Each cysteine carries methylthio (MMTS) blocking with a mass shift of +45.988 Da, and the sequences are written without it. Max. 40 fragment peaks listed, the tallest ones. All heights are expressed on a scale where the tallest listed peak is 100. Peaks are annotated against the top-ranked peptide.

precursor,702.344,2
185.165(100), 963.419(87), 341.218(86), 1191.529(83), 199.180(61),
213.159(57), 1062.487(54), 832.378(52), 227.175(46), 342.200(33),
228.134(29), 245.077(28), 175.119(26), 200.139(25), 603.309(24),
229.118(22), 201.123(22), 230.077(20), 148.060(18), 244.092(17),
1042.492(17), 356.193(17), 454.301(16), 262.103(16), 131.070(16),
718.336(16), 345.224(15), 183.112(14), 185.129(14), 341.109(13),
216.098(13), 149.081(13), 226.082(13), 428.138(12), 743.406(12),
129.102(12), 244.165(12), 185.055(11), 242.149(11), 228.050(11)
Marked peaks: {"175.119": "y1", "185.165": "a2", "201.123": "internal VE-CO", "213.159": "b2", "229.118": "internal VE", "230.077": "internal ND", "245.077": "internal DE", "342.200": "b3", "345.224": "y3", "603.309": "y5", "718.336": "y6", "832.378": "y7", "963.419": "y8", "1062.487": "y9", "1191.529": "y10"}
Proposed peptide: LVEVMNDEEGLR (almost certain)
Modified residues: none
Intensity explained: 55%
Backbone bonds with an ion: 8 of 11
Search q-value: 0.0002
Neutral mass: 1402.673 Da
Peptide ends: one end was not made by the enzyme
Residues whose order the peaks leave open: L1-V2, G10-L11

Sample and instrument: In terms of species, the sample is from Marchantia polymorpha. Protein digestion was performed with trypsin. Acquisition: HCD on Orbitrap Exploris 480.